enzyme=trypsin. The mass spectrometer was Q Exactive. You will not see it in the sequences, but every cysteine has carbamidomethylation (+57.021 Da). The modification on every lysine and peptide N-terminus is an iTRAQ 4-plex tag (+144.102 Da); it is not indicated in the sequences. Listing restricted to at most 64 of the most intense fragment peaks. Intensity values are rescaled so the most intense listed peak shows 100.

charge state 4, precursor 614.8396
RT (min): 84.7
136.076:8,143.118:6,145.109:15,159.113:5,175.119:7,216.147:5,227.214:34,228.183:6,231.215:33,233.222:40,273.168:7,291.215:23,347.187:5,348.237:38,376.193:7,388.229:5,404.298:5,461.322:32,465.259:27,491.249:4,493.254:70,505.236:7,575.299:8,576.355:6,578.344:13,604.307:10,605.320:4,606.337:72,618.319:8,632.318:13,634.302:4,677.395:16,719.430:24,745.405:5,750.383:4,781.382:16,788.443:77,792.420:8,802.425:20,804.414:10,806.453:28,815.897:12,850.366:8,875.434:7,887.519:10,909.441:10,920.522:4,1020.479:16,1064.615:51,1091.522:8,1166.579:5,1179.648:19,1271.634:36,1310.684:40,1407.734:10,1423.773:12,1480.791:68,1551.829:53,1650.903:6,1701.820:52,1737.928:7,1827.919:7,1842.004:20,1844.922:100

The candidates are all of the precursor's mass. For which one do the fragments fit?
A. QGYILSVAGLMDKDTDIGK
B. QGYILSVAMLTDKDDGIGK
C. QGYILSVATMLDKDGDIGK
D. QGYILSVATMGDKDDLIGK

Result: A, QGYILSVAGLMDKDTDIGK. Tally of matched b and y ions: 17 for A, 12 for B, 13 for C and 12 for D.

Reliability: 99%
Fragment matches:
y1	291.215
y2	348.237
y3	461.322
y5	677.395
y6	792.420
y7	1064.615
y8	1179.648
y9	1310.684
y10	1423.773
y11	1480.791
y12	1551.829
y13	1650.903
y14	1737.928
b1	273.168
b3	493.254
b4	606.337
b6	806.453
b6-18	788.443
b7-18	887.519
a3	465.259
a4	578.344
int(DK)	388.229
int(DKDT)	604.307
int(MDKD)	634.302
Imm-Y	136.076
intact tag	145.109